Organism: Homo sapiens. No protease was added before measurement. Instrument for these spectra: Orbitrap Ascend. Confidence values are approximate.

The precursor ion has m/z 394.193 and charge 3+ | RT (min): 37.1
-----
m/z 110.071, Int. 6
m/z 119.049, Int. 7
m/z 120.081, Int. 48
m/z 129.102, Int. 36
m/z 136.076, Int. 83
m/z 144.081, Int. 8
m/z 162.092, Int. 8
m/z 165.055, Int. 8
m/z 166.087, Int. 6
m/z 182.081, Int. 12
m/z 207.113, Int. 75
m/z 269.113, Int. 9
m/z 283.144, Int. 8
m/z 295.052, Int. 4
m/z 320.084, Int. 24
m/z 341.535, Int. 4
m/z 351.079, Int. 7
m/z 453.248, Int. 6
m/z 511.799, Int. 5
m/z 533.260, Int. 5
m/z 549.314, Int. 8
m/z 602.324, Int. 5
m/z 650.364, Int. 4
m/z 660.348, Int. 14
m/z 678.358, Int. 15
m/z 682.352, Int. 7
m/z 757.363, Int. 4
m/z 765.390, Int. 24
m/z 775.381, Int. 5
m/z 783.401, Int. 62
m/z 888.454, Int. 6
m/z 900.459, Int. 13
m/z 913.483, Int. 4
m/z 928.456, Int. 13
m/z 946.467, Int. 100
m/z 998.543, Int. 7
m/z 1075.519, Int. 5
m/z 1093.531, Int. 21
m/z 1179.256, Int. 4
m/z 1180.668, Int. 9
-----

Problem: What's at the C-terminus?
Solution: Residue: tyrosine (Y).

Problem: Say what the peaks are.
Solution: y1 182.081, y2 269.113, y5 682.352, y7 946.467, y8 1093.531, y7-H2O 928.456, y8-H2O 1075.519, a2 207.113, internal YTRK 549.314, imm. F 120.081, imm. Y 136.076

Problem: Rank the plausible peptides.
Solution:
* SFYTRKESY [0.99]

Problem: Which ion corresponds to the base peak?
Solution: What appears at m/z 946.467 is y7, namely the last 7 residues (YTRKESY), charge 1+.

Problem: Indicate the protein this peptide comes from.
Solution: Voltage-dependent calcium channel subunit alpha-2/delta-2 (CACNA2D2, Q9NY47), residues 930 to 938.